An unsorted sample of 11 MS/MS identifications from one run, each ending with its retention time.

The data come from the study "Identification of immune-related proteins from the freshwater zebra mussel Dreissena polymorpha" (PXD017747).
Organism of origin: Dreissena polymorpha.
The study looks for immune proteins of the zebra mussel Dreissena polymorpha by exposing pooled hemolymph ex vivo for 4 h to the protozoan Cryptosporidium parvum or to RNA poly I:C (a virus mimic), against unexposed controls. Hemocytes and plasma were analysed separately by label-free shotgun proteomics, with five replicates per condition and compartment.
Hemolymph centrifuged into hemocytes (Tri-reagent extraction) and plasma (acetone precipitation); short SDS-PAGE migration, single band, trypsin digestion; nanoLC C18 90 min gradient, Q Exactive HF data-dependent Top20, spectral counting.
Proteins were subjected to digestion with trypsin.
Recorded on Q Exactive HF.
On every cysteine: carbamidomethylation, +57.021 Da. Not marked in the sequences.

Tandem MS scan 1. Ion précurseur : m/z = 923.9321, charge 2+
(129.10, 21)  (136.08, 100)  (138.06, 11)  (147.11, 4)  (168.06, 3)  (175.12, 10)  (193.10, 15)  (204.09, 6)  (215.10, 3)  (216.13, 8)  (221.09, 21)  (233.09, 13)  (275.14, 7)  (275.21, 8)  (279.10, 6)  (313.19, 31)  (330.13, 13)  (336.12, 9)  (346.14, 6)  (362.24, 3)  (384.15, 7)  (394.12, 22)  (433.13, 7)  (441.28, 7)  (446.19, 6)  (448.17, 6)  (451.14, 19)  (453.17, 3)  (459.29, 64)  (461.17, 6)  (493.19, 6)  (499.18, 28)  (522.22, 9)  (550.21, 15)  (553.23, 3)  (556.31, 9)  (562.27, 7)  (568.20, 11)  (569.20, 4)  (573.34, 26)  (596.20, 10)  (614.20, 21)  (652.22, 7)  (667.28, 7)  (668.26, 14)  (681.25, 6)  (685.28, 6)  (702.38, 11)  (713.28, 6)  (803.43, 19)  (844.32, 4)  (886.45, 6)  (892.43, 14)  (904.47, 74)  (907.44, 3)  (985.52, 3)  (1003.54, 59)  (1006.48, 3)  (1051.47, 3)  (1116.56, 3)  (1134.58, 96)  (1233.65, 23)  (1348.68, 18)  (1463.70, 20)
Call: YGYDDVMVTTENPSKK - 0.99
Identified fragments: y_1-H2O = 129.10, imm Y = 136.08, y_1 = 147.11, a_2 = 193.10, int. DV = 215.10, int. SK = 216.13, b_2 = 221.09, y_2 = 275.21, int. YD = 279.10, int. PSK = 313.19, int. DDV = 330.13, int. GYD = 336.12, int. DVM = 346.14, y_3 = 362.24, b_3 = 384.15, int. YDD = 394.12, y_4-H2O = 441.28, int. TTEN = 446.19, int. GYDD = 451.14, y_4 = 459.29, int. DDVM = 461.17, b_4 = 499.18, y_5-NH3 = 556.31, y_5 = 573.34, b_5-H2O = 596.20, b_5 = 614.20, a_6 = 685.28, y_6 = 702.38, b_6 = 713.28, y_7 = 803.43, b_7 = 844.32, y_8-H2O = 886.45, y_8 = 904.47, y_9-H2O = 985.52, y_9 = 1003.54, y_10-H2O = 1116.56, y_10 = 1134.58, y_11 = 1233.65, y_12 = 1348.68, y_13 = 1463.70
Eluted at 47.3 min

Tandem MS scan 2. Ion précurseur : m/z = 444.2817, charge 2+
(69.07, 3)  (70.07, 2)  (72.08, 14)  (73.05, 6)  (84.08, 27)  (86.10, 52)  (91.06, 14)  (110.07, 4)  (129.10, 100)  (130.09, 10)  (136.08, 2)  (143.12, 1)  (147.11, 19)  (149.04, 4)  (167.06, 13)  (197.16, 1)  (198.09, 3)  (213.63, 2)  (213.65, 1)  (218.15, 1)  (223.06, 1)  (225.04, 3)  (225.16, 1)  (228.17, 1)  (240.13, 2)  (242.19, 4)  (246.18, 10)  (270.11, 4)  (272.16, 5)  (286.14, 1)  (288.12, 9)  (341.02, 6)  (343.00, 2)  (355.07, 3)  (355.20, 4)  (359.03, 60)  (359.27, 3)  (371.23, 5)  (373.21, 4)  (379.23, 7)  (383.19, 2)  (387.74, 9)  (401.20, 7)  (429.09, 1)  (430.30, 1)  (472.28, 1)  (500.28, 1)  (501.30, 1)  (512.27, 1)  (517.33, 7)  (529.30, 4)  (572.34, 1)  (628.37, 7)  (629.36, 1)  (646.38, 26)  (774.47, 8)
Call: IKESALVK - 0.99
Identified fragments: imm V = 72.08, imm K-NH3 = 84.08, imm L/I = 86.10, y_1-H2O = 129.10, y_1-NH3 = 130.09, y_1 = 147.11, b_2-NH3 = 225.16, y_2-H2O = 228.17, b_2 = 242.19, y_2 = 246.18, int. ESA-H2O = 270.11, int. SAL = 272.16, int. ESA = 288.12, y_3 = 359.27, b_3 = 371.23, y_7-NH3^2 = 379.23, y_7^2 = 387.74, int. ESAL = 401.20, y_4 = 430.30, a_5 = 501.30, b_5-NH3 = 512.27, y_5 = 517.33, b_5 = 529.30, y_6-H2O = 628.37, y_6 = 646.38, y_7 = 774.47
Eluted at 20.7 min

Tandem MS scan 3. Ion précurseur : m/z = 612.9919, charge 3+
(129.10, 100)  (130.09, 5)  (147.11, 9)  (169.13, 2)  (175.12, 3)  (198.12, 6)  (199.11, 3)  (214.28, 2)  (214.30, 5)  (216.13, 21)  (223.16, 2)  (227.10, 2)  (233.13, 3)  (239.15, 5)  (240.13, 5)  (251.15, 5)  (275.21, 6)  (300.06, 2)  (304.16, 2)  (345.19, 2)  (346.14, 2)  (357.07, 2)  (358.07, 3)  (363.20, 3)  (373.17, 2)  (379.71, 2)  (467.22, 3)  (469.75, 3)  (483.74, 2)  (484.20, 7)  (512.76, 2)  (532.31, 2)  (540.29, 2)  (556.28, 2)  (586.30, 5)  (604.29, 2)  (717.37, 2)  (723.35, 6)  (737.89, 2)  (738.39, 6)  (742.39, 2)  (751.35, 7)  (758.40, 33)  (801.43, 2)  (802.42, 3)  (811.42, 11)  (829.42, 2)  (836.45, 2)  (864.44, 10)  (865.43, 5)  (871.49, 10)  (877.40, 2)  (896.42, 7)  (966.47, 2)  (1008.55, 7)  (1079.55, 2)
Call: SKFSELHHLPEEQKK - 0.99
Identified fragments: y_1-H2O = 129.10, y_1-NH3 = 130.09, y_1 = 147.11, b_2-H2O = 198.12, b_2-NH3 = 199.11, b_2 = 216.13, y_2 = 275.21, b_3-H2O = 345.19, b_3 = 363.20, y_6^2 = 379.71, int. SELH = 467.22, b_8^2 = 483.74, int. PEEQ = 484.20, y_4 = 532.31, b_9^2 = 540.29, y_12^2 = 737.89, y_6 = 758.40, y_13-H2O^2 = 802.42, y_13^2 = 811.42, b_7 = 829.42, y_7 = 871.49, b_8 = 966.47, y_8 = 1008.55, b_9 = 1079.55
Eluted at 22.1 min

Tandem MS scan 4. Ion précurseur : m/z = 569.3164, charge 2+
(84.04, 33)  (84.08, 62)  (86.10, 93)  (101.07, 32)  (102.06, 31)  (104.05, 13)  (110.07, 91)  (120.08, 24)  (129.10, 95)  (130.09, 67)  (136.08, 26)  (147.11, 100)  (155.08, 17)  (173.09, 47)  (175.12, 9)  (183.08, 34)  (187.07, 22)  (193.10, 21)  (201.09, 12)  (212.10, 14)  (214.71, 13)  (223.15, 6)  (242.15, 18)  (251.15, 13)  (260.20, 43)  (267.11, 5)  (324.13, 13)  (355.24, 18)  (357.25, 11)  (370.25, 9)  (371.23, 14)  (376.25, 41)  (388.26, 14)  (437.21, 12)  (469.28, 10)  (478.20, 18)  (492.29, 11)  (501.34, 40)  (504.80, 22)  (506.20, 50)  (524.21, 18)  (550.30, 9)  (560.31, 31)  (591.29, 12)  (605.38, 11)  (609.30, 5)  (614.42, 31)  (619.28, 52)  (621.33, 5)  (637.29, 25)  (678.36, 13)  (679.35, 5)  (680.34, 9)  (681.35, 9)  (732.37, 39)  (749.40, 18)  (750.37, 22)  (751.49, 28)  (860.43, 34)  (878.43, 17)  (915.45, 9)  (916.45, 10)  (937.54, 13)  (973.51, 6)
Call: EAGEHLLQIK - 0.99
Identified fragments: imm E-H2O = 84.04, imm K-NH3 = 84.08, imm L/I = 86.10, imm Q = 101.07, a_1 = 102.06, imm H = 110.07, y_1-H2O = 129.10, y_1-NH3 = 130.09, y_1 = 147.11, a_2 = 173.09, b_2-H2O = 183.08, int. GE = 187.07, b_2 = 201.09, int. HL-CO = 223.15, int. LQ = 242.15, int. HL = 251.15, y_2 = 260.20, int. EH = 267.11, int. GEH = 324.13, int. LLQ = 355.24, y_3-H2O = 370.25, y_3-NH3 = 371.23, y_6^2 = 376.25, y_3 = 388.26, int. GEHL = 437.21, y_8^2 = 469.28, int. HLLQ = 492.29, y_4 = 501.34, y_9^2 = 504.80, b_5-H2O = 506.20, b_5 = 524.21, parent-H2O^2 = 560.31, a_6 = 609.30, y_5 = 614.42, b_6-H2O = 619.28, b_6 = 637.29, b_7-H2O = 732.37, b_7 = 750.37, y_6 = 751.49, b_8-H2O = 860.43, b_8 = 878.43, y_8 = 937.54, b_9-H2O = 973.51
Eluted at 39.8 min

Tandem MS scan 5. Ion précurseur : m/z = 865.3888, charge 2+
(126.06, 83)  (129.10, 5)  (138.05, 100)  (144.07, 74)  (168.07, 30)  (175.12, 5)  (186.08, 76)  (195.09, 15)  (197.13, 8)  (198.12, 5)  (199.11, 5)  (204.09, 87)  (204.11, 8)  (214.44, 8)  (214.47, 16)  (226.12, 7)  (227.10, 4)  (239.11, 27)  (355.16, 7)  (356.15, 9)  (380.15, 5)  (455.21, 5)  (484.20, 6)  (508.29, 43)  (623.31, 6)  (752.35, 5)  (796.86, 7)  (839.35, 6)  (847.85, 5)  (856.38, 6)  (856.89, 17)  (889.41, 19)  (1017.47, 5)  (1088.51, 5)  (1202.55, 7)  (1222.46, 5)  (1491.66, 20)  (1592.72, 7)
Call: HTGTMNAQHEDYGIR - 0.99
Identified fragments: y_1 = 175.12, b_2 = 239.11, y_4 = 508.29, y_5 = 623.31, y_6 = 752.35, y_14^2 = 796.86, parent-H2O^2 = 856.38, y_7 = 889.41, y_8 = 1017.47, y_9 = 1088.51, y_10 = 1202.55, y_13 = 1491.66, y_14 = 1592.72
Eluted at 23.6 min

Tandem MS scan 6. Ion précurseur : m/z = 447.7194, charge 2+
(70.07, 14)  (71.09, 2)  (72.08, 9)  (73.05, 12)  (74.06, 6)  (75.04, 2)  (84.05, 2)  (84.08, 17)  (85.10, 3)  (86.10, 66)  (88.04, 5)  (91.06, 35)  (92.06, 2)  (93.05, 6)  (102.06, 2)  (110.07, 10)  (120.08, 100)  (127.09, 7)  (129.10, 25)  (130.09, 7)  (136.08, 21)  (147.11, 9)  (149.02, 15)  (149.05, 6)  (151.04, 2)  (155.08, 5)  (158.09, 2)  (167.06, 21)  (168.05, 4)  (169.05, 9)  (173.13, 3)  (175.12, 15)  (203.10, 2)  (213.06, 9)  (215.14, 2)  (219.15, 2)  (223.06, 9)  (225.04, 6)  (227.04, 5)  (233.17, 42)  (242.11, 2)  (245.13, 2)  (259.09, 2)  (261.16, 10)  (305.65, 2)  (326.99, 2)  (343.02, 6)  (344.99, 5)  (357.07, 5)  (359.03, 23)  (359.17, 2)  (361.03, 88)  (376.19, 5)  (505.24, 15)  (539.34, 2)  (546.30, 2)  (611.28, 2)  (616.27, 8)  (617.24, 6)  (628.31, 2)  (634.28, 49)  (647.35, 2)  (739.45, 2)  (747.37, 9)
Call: FLEENSR - 0.95
Identified fragments: imm E-H2O = 84.05, imm L/I = 86.10, imm E = 102.06, imm F = 120.08, y_1-NH3 = 158.09, y_1 = 175.12, a_2 = 233.17, y_2-NH3 = 245.13, int. EE = 259.09, b_2 = 261.16, y_3-NH3 = 359.17, y_3 = 376.19, y_4 = 505.24, b_5-NH3 = 616.27, y_5 = 634.28, y_6 = 747.37
Eluted at 27.2 min

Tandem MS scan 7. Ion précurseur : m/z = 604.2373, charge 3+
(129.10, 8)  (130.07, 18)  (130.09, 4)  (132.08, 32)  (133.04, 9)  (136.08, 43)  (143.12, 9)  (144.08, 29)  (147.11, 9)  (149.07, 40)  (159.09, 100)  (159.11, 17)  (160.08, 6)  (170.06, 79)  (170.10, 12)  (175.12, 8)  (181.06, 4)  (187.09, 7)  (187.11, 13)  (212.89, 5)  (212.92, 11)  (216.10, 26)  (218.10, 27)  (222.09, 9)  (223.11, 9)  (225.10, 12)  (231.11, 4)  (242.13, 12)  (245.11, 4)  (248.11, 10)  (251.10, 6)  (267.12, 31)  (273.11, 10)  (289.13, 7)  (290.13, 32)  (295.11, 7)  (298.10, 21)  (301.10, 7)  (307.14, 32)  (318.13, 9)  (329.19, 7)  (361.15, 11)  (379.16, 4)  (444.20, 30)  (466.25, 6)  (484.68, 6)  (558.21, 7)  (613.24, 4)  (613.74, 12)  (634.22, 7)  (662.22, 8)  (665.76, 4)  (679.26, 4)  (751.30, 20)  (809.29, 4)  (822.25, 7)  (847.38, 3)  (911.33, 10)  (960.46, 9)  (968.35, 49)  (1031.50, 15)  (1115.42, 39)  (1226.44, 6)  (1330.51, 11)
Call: WMYSQFGCFCHCK - 0.99
Identified fragments: y_1-H2O = 129.10, y_1-NH3 = 130.09, imm C(cam) = 133.04, imm Y = 136.08, y_1 = 147.11, imm W = 159.09, int. SQ = 216.10, int. YS-CO = 223.11, int. YS = 251.10, int. MY-CO = 267.12, y_2-H2O = 289.13, a_2 = 290.13, int. MY = 295.11, int. CH = 298.10, y_2 = 307.14, b_2 = 318.13, int. YSQ-H2O = 361.15, int. YSQ = 379.16, y_3 = 444.20, y_7^2 = 484.68, y_8^2 = 558.21, y_9-NH3^2 = 613.74, y_10^2 = 665.76, b_5-NH3 = 679.26, y_5 = 751.30, y_6 = 911.33, y_7 = 968.35, y_8 = 1115.42, y_9-NH3 = 1226.44, y_10 = 1330.51
Eluted at 60.8 min

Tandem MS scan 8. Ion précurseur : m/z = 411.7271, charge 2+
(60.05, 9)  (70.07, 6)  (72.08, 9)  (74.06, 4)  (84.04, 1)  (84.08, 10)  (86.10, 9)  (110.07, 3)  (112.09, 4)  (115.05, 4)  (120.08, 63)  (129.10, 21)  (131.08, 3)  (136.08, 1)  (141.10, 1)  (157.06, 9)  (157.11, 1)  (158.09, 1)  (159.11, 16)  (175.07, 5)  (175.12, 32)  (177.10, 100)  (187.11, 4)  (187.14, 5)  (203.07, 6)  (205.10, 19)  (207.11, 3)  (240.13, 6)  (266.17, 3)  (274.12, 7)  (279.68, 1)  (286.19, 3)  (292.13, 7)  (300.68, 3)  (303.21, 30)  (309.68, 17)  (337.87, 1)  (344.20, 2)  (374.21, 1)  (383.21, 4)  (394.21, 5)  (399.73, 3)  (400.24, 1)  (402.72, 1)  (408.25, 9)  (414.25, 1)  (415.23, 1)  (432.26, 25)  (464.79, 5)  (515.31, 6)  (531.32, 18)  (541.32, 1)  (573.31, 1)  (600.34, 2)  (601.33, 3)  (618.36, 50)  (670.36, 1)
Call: GFSVEKR - 0.99
Identified fragments: imm S = 60.05, imm V = 72.08, imm E-H2O = 84.04, imm K-NH3 = 84.08, imm R-NH3 = 112.09, imm F = 120.08, y_1-H2O = 157.11, y_1-NH3 = 158.09, int. SV-CO = 159.11, y_1 = 175.12, a_2 = 177.10, int. SV = 187.11, b_2 = 205.10, y_4^2 = 266.17, b_3-H2O = 274.12, y_2-NH3 = 286.19, b_3 = 292.13, y_5-H2O^2 = 300.68, y_2 = 303.21, y_5^2 = 309.68, y_6-H2O^2 = 374.21, y_6^2 = 383.21, parent-H2O^2 = 402.72, y_3-H2O = 414.25, y_3-NH3 = 415.23, y_3 = 432.26, y_4 = 531.32, y_5-NH3 = 601.33, y_5 = 618.36
Eluted at 18.3 min

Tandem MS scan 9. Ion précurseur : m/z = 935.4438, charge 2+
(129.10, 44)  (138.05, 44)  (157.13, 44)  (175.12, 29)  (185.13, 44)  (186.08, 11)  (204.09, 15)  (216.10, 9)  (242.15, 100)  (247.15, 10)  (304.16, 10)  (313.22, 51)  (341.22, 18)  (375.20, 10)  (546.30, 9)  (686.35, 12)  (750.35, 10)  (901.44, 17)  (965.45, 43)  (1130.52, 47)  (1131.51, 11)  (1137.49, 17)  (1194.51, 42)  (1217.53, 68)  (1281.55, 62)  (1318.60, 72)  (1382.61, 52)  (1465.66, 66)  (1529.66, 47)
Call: AIGVFTSGGDSQGM[+15.9949]NSAVR - 0.99
Identified fragments: a_2 = 157.13, y_1 = 175.12, b_2 = 185.13, int. SQ = 216.10, b_3 = 242.15, int. GVF = 304.16, a_4 = 313.22, b_4 = 341.22, y_5 = 546.30, y_7-CH4SO = 686.35, y_7 = 750.35, y_9-CH4SO = 901.44, y_9 = 965.45, y_12-CH4SO = 1130.52, y_11 = 1137.49, y_12 = 1194.51, y_13 = 1281.55, y_14-CH4SO = 1318.60, y_14 = 1382.61, y_15-CH4SO = 1465.66, y_15 = 1529.66
Eluted at 49.5 min

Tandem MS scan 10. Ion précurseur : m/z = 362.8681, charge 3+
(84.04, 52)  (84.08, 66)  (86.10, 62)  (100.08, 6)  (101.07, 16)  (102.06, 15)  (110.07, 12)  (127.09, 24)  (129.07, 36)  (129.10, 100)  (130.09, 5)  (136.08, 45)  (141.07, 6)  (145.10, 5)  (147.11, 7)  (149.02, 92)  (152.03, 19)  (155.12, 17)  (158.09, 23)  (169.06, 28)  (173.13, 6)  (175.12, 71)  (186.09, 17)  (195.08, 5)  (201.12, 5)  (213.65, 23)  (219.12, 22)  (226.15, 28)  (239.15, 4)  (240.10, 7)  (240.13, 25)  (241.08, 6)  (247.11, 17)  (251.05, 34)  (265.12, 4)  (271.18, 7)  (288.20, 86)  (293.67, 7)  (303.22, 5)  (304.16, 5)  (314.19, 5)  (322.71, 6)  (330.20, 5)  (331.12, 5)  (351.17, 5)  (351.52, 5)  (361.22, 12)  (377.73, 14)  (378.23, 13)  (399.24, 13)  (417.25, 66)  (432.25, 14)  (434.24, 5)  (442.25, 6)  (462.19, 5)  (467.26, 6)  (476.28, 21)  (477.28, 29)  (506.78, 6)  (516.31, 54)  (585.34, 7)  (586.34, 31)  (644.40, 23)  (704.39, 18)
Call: GQEQKVELR - 0.99
Identified fragments: imm E-H2O = 84.04, imm K-NH3 = 84.08, imm L/I = 86.10, imm Q = 101.07, imm E = 102.06, a_2 = 158.09, b_2-NH3 = 169.06, y_1 = 175.12, b_2 = 186.09, y_2-NH3 = 271.18, y_2 = 288.20, y_5-NH3^2 = 314.19, y_5^2 = 322.71, y_6-H2O^2 = 377.73, y_6-NH3^2 = 378.23, y_3-H2O = 399.24, y_3 = 417.25, y_7-H2O^2 = 442.25, y_8-NH3^2 = 506.78, y_4 = 516.31, y_5 = 644.40
Eluted at 18.6 min

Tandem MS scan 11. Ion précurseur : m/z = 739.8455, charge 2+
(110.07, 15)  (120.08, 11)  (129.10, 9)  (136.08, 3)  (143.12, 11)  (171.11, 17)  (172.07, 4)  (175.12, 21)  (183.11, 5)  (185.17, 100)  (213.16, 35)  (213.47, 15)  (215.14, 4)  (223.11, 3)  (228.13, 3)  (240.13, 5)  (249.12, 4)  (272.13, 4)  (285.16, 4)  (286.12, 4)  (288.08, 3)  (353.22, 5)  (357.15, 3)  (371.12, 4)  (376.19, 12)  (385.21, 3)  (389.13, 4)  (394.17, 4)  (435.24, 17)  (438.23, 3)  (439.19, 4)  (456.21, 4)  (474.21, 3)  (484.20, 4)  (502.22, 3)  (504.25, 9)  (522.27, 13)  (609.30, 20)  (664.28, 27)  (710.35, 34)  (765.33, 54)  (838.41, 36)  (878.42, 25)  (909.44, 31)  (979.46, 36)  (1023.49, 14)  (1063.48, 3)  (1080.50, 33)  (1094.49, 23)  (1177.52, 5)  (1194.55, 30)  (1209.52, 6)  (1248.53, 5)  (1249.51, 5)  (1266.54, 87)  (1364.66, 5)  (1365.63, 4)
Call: LVGDDTLTCQSNR - 0.90
Identified fragments: y_1 = 175.12, a_2 = 185.17, b_2 = 213.16, int. TL = 215.14, int. VGD = 272.13, int. GDD = 288.08, y_3 = 376.19, b_4 = 385.21, int. GDDT = 389.13, y_4 = 504.25, y_5 = 664.28, y_6 = 765.33, y_7 = 878.42, y_8 = 979.46, y_9 = 1094.49, y_10 = 1209.52, y_11-H2O = 1248.53, y_11-NH3 = 1249.51, y_11 = 1266.54
Likely co-fragmented peptide: IGINGNAQTSSPYR [z=2] - b_2 = 171.11, y_3 = 435.24, y_4 = 522.27, y_5 = 609.30, y_6 = 710.35, y_7 = 838.41, y_8 = 909.44, y_9 = 1023.49, y_10 = 1080.50, y_11 = 1194.55, y_13 = 1364.66
Eluted at 39.2 min